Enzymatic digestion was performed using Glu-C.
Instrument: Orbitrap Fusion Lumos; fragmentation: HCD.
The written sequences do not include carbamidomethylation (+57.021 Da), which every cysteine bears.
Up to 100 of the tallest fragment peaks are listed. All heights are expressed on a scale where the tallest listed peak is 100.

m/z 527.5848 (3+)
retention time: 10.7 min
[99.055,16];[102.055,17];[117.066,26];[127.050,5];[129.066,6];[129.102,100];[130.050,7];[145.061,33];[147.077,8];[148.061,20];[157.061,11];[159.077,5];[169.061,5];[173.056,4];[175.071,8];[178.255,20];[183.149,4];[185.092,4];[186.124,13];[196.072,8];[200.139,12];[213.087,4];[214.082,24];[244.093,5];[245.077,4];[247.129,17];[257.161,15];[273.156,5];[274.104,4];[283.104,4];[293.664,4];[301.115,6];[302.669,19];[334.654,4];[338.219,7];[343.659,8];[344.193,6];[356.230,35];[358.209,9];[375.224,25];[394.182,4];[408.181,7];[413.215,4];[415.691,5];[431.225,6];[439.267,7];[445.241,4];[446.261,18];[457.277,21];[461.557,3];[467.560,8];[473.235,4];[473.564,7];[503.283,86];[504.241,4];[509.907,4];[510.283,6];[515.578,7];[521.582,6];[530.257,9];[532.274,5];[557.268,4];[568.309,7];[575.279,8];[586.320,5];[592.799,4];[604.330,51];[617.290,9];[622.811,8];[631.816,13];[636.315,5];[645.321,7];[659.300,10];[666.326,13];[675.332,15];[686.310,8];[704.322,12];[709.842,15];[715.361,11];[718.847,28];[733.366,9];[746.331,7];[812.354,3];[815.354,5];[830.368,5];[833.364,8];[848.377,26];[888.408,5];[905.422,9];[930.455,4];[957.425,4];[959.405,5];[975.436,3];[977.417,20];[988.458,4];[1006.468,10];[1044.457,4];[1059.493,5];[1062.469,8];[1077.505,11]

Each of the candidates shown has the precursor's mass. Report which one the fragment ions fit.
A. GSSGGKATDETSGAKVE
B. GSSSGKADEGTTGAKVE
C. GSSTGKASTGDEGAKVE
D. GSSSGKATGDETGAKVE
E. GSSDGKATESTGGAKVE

(D)
b and y ions that find a matching peak: 8 for A, 16 for B, 9 for C, 19 for D and 10 for E.

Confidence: secure, 99%
Peak assignments: 503.28 = y_5, 604.33 = y_6, 356.23 = int. GAKV, 145.06 = b_2, 718.85 = y_15^2+, 848.38 = b_10, 117.07 = a_2, 375.22 = y_3, 214.08 = b_3-H2O, 977.42 = b_11, 148.06 = y_1, 302.67 = y_6^2+, 446.26 = y_4, 102.06 = imm(E), 247.13 = y_2, 675.33 = y_14^2+, 257.16 = int. GKA, 709.84 = y_15-H2O^2+, 186.12 = int. GK, 666.33 = y_14-H2O^2+, 631.82 = y_13^2+, 200.14 = int. KA, 157.06 = int. SS-H2O, 1077.51 = y_11, 715.36 = y_7-H2O, 659.30 = b_8-NH3, 1006.47 = y_10, 358.21 = int. GKAT, 733.37 = y_7, 530.26 = y_11-H2O^2+, 905.42 = y_9, 622.81 = y_13-H2O^2+, 575.28 = b_7, 147.08 = int. SS-CO, 175.07 = int. SS, 130.05 = y_1-H2O, 521.58 = prec-H2O^3+, 301.12 = b_4-H2O, 344.19 = int. SGKA, 129.07 = int. GA, 127.05 = b_2-H2O, 959.41 = b_11-H2O, 830.37 = b_10-H2O, 273.16 = int. SGK, 586.32 = y_6-H2O, 159.08 = int. TG, 1059.49 = y_11-H2O, 988.46 = y_10-H2O, 274.10 = int. TGD, 173.06 = int. GD, 504.24 = b_6, 245.08 = int. DE, 557.27 = b_7-H2O, 293.66 = y_6-H2O^2+